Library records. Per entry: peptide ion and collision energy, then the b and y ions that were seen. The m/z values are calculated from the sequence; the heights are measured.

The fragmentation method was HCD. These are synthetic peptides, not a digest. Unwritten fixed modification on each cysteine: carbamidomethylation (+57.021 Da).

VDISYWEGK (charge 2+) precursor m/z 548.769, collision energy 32
147.113 3 y1
204.134 25 y2
215.103 53 b2
328.187 5 b3
333.177 25 y3
341.663 1 y5++
415.219 3 b4
441.721 2 y7++
519.256 37 y4
682.320 36 y5
764.361 1 b6
769.352 100 y6
882.436 59 y7
893.404 1 b7
997.463 47 y8

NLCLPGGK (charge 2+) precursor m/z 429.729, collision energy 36
147.113 4 y1
179.608 1 y4++
204.134 12 y2
228.134 4 b2
261.156 17 y3
358.208 100 y4
388.165 4 b3
471.293 12 y5
631.323 9 y6
744.407 1 y7

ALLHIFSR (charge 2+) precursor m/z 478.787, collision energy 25
175.119 3 y1
185.128 33 b2
262.151 4 y2
298.213 6 b3
330.185 98 y5++
386.727 100 y6++
409.219 32 y3
435.271 21 b4
443.269 21 y7++
522.303 52 y4
548.355 10 b5
659.362 53 y5
695.424 2 b6
772.446 28 y6
782.456 1 b7
885.531 1 y7

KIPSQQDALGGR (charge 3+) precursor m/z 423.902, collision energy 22
145.085 1 y3++
175.119 2 y1
201.627 9 y4++
232.140 4 y2
237.145 3 y5++
242.186 32 b2
277.668 5 b5++
289.162 100 y3
294.659 1 y6++
339.239 5 b3
341.698 6 b6++
358.688 5 y7++
399.211 10 b7++
402.246 77 y4
422.717 2 y8++
426.271 4 b4
434.730 17 b8++
466.233 3 y9++
473.283 41 y5
491.272 4 b9++
514.760 59 y10++
519.783 1 b10++
554.330 11 b5
588.310 42 y6
682.388 2 b6
716.369 12 y7
797.415 11 b7
844.427 1 y8
868.452 15 b8
931.459 1 y9